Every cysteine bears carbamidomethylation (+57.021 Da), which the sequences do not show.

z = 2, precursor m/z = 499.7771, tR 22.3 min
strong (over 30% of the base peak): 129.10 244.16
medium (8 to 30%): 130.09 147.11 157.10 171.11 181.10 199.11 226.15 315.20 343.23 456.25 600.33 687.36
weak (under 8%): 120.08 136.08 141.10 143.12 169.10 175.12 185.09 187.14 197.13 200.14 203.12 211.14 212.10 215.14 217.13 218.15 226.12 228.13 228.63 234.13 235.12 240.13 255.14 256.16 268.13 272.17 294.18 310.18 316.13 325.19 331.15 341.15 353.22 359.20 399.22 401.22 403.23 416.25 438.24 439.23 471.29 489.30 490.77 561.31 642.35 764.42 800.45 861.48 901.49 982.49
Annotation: y1 = 147.11, y2 = 218.15, y3 = 315.20, y4 = 416.25, y6 = 600.33, y7 = 687.36, y8 = 800.45, y9 = 901.49, b2 = 199.11, b4 = 399.22, y1-H2O = 129.10, y1-NH3 = 130.09, y2-H2O = 200.14, b2-H2O = 181.10, b3-H2O = 294.18, a2 = 171.11, prec-H2O++ = 490.77
Peptide: PTLSPSTPAK
Certainty: secure, 99%
Modified residues: none
Molecular formula: C44H75N11O15
Monoisotopic mass: 997.5444 Da
Error: -4.8 ppm
Intensity explained: 37%
Backbone bonds with an ion: 8 of 9
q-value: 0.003
Organism: Mus musculus
Measured neutral mass: 997.540 Da
Residues the ladder does not order: P5-S6

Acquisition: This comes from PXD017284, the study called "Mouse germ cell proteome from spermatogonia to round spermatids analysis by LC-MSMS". The origin of the sample is Mus musculus. Experimental condition: material: male germ cells; fraction: fraction 3. enzyme=trypsin. Which instrument and fragmentation? Q Exactive HF and HCD.